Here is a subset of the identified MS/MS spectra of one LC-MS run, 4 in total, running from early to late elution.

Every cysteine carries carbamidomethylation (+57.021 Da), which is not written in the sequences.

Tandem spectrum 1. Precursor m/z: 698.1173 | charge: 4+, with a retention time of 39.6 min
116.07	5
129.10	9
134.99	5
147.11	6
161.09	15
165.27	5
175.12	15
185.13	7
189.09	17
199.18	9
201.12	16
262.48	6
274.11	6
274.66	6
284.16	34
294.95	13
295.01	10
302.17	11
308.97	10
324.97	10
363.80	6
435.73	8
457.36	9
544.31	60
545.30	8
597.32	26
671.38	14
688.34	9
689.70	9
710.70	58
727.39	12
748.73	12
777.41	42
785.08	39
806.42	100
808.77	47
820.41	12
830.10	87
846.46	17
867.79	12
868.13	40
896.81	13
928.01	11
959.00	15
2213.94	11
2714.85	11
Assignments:
* 175.12 = y(1) +R
* 544.31 = y(10)++
* 959.00 = y(18)++
* 710.70 = y(20)+++ +GR
* 777.41 = y(22)+++ +SI
* 806.42 = y(23)+++ +S
* 830.10 = y(24)+++ +A
* 867.79 = y(25)+++ +L
* 896.81 = y(26)+++ +S
* 189.09 = b(2) +TS
* 302.17 = b(3) +L
* 284.16 = b(3)-H2O
* 161.09 = a(2)
* 185.13 = int LA
* 201.12 = int SL
Match: TSLASSIGRPM(ox)TGAIQDGVTRPMTAVR
P(correct): 85%

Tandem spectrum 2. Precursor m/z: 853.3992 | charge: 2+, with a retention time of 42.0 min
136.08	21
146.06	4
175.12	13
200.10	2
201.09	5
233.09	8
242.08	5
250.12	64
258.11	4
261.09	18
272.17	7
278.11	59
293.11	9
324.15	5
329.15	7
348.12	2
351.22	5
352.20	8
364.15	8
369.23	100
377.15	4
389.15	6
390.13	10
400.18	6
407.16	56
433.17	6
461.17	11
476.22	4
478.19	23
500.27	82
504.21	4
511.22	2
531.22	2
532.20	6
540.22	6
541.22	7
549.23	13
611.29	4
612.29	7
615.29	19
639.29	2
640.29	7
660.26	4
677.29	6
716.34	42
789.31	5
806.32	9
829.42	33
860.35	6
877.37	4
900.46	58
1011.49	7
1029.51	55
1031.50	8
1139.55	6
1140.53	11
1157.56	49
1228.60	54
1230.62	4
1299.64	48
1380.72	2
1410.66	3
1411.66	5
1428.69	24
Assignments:
* 175.12 = y(1) +R
* 272.17 = y(2) +P
* 369.23 = y(3) +P
* 500.27 = y(4) +M
* 615.29 = y(5) +D
* 716.34 = y(6) +T
* 829.42 = y(7) +L
* 900.46 = y(8) +A
* 1029.51 = y(9) +E
* 1157.56 = y(10) +Q
* 1228.60 = y(11) +A
* 1299.64 = y(12) +A
* 1428.69 = y(13) +E
* 278.11 = b(2) +NY
* 407.16 = b(3) +E
* 478.19 = b(4) +A
* 549.23 = b(5) +A
* 677.29 = b(6) +Q
* 877.37 = b(8) +EA
* 351.22 = y(3)-H2O
* 352.20 = y(3)-NH3
* 1011.49 = y(9)-H2O
* 1139.55 = y(10)-H2O
* 1140.53 = y(10)-NH3
* 1411.66 = y(13)-NH3
* 261.09 = b(2)-NH3
* 389.15 = b(3)-H2O
* 390.13 = b(3)-NH3
* 461.17 = b(4)-NH3
* 531.22 = b(5)-H2O
* 532.20 = b(5)-NH3
* 660.26 = b(6)-NH3
* 789.31 = b(7)-NH3
* 860.35 = b(8)-NH3
* 250.12 = a(2)
* 200.10 = int AQ
* 201.09 = int EA
* 258.11 = int QE
* 293.11 = int YE
* 329.15 = int AQE
* 348.12 = int TDM
* 364.15 = int YEA
* 400.18 = int EAAQ
* 136.08 = immonium Y
Match: NYEAAQEALTDMPPR
P(correct): 99%

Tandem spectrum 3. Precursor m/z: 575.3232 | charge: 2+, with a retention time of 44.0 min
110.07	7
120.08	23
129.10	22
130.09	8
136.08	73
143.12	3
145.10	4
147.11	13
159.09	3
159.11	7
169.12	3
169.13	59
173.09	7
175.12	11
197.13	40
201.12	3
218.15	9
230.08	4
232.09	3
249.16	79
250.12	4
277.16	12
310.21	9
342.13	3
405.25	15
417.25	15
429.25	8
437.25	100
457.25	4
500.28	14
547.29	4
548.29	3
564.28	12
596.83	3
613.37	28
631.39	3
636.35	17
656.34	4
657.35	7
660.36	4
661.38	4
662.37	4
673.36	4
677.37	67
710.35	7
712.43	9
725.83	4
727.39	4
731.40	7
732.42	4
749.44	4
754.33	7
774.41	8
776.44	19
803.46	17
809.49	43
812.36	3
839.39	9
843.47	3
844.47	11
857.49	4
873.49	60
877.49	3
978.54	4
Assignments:
* 147.11 = y(1) +K
* 218.15 = y(2) +A
* 417.25 = y(4) +AQ
* 564.28 = y(5) +M(ox)
* 677.37 = y(6) +L
* 776.44 = y(7) +V
* 873.49 = y(8) +P
* 437.25 = y(8)++
* 277.16 = b(2) +YI
* 129.10 = y(1)-H2O
* 130.09 = y(1)-NH3
* 201.12 = y(2)-NH3
* 613.37 = y(6)-CH4SO
* 712.43 = y(7)-CH4SO
* 809.49 = y(8)-CH4SO
* 405.25 = y(8)-CH4SO++
* 249.16 = a(2)
* 169.13 = int PV-CO
* 197.13 = int PV
* 310.21 = int IPV
* 457.25 = int PVLM(ox)
* 136.08 = immonium Y
Match: YIPVLM(ox)AQAK
P(correct): 99%

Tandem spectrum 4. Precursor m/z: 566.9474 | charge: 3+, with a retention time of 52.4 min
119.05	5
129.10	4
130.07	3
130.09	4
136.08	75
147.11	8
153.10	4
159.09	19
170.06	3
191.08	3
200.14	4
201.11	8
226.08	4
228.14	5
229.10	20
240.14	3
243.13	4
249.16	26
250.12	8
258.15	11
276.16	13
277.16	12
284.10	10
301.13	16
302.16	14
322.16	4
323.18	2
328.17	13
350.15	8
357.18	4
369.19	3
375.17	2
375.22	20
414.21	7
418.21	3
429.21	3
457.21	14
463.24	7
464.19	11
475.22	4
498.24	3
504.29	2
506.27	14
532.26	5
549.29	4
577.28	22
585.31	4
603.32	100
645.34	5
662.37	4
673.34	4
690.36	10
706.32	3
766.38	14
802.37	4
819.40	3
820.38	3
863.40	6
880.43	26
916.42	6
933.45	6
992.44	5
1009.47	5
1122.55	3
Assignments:
* 147.11 = y(1) +K
* 276.16 = y(2) +E
* 375.22 = y(3) +V
* 506.27 = y(4) +M
* 603.32 = y(5) +P
* 302.16 = y(5)++
* 766.38 = y(6) +Y
* 880.43 = y(7) +N
* 1009.47 = y(8) +E
* 1122.55 = y(9) +L
* 277.16 = b(2) +IY
* 463.24 = b(3) +W
* 577.28 = b(4) +N
* 690.36 = b(5) +L
* 819.40 = b(6) +E
* 933.45 = b(7) +N
* 129.10 = y(1)-H2O
* 130.09 = y(1)-NH3
* 258.15 = y(2)-H2O
* 585.31 = y(5)-H2O
* 863.40 = y(7)-NH3
* 992.44 = y(8)-NH3
* 673.34 = b(5)-NH3
* 802.37 = b(6)-NH3
* 916.42 = b(7)-NH3
* 249.16 = a(2)
* 549.29 = a(4)
* 662.37 = a(5)
* 200.14 = int NL-CO
* 201.11 = int PM-CO
* 228.14 = int NL
* 229.10 = int PM
* 243.13 = int LE
* 301.13 = int WN
* 322.16 = int YW-CO
* 328.17 = int PMV
* 350.15 = int YW
* 357.18 = int NLE
* 414.21 = int WNL
* 457.21 = int PMVE
* 464.19 = int YWN
* 136.08 = immonium Y
* 159.09 = immonium W
Match: IYWNLENYPMVEK
P(correct): 99%

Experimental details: Organism(s): Homo sapiens. The peptides come from proteins digested with trypsin. For these spectra the fragmentation method was HCD.